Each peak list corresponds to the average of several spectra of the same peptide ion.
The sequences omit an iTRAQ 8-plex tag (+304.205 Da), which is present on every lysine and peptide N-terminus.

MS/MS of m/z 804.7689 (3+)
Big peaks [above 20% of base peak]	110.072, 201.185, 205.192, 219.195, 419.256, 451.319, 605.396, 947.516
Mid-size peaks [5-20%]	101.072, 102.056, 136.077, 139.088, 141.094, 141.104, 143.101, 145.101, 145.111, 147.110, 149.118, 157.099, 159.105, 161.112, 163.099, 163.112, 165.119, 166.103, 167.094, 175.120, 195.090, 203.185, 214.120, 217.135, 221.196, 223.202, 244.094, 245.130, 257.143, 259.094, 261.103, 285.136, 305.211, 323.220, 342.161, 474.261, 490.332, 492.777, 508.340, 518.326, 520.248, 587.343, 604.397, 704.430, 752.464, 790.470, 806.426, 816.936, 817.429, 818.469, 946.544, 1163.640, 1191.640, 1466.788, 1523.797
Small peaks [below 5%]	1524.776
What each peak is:
| m/z | ion |
|---|---|
| 451.319 | y1 |
| 508.340 | y2 |
| 605.396 | y3 |
| 752.464 | y4 |
| 946.544 | y6 |
| 419.256 | b1 |
| 518.326 | b2 |
| 704.430 | b4 |
| 818.469 | b5 |
| 947.516 | b6 |
| 1191.640 | b8 |
| 1466.788 | b10 |
| 1523.797 | b11 |
| 587.343 | b3-H2O |
| 490.332 | a2 |
| 790.470 | a5 |
| 1163.640 | a8 |
| 167.094 | internal GH-CO |
| 195.090 | internal GH |
| 214.120 | internal VN |
| 217.135 | internal PF-CO |
| 244.094 | internal NE |
| 245.130 | internal PF |
| 257.143 | internal HF-CO |
| 285.136 | internal HF |
| 342.161 | internal GHF |
| 101.072 | Imm-Q |
| 102.056 | Imm-E |
| 110.072 | Imm-H |
| 305.211 | whole tag |
| 1524.776 | b11 13C |
Proposed sequence: NVSVNEPFFQGHFPGK - firm, 99%
Elemental formula: C98[13C]14H166N28[15N]2O29
Calculated mass: 2411.2847 Da
Share of listed intensity explained: 57%
Cleavages seen: 12 of 15
Protein: 3-hydroxyacyl-[acyl-carrier-protein] dehydratase FabZ (fabZ, P0A6Q6)
Residues whose order the peaks leave open: S3-V4, P7-F8, F9-Q10

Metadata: Source species: Escherichia coli. The peptide ions were fragmented by HCD.